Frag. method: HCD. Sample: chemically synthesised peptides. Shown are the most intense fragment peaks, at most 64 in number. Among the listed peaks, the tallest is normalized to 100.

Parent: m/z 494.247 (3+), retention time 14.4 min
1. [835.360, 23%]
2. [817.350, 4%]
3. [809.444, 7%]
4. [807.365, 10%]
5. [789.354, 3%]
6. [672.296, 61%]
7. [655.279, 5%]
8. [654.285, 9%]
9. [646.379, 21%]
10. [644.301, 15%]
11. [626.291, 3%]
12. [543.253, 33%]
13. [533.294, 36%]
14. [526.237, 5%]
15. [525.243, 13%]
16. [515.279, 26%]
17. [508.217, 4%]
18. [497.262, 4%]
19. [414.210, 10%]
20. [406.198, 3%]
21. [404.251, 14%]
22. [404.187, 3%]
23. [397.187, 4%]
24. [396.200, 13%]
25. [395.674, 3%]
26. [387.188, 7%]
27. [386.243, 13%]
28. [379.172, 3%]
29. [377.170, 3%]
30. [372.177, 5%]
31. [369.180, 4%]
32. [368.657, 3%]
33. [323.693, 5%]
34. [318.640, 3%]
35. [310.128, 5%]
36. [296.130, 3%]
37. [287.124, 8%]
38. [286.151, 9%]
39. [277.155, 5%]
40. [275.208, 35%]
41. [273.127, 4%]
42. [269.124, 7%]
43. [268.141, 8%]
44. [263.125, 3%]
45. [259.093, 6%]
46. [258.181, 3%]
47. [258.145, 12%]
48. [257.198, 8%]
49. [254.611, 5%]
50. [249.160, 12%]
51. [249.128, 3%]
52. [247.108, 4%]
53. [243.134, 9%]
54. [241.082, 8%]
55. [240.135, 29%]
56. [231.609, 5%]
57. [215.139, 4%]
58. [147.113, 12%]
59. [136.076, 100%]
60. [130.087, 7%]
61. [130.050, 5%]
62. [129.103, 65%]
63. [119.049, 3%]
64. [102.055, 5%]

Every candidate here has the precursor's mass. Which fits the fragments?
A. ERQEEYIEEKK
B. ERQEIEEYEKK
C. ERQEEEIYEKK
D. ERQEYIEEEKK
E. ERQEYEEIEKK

A. In terms of matched b and y ions, the counts are 12 for A, 6 for B, 8 for C, 7 for D and 9 for E.

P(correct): 99%
Peak assignments: 102.055 [a1], 129.103 [y1-H2O], 130.087 [y1-NH3], 136.076 [immonium Y], 147.113 [y1], 215.139 [int. IE-CO], 241.082 [int. EE-H2O], 243.134 [int. IE], 249.160 [int. YI-CO], 257.198 [y2-H2O], 258.145 [y4-H2O(2+)], 258.181 [y2-NH3], 259.093 [int. EE], 263.125 [b4-H2O(2+)], 268.141 [b2-H2O], 269.124 [b2-NH3], 275.208 [y2], 277.155 [int. YI], 286.151 [b2], 323.693 [y5(2+)], 369.180 [int. EEK-H2O], 372.177 [int. IEE], 386.243 [y3-H2O], 387.188 [int. EEK], 396.200 [b3-H2O], 397.187 [b3-NH3], 404.251 [y3], 406.198 [int. EYI], 414.210 [b3], 515.279 [y4-H2O], 525.243 [b4-H2O], 533.294 [y4], 543.253 [b4], 644.301 [a5], 646.379 [y5], 654.285 [b5-H2O], 672.296 [b5], 807.365 [a6], 809.444 [y6], 817.350 [b6-H2O], 835.360 [b6]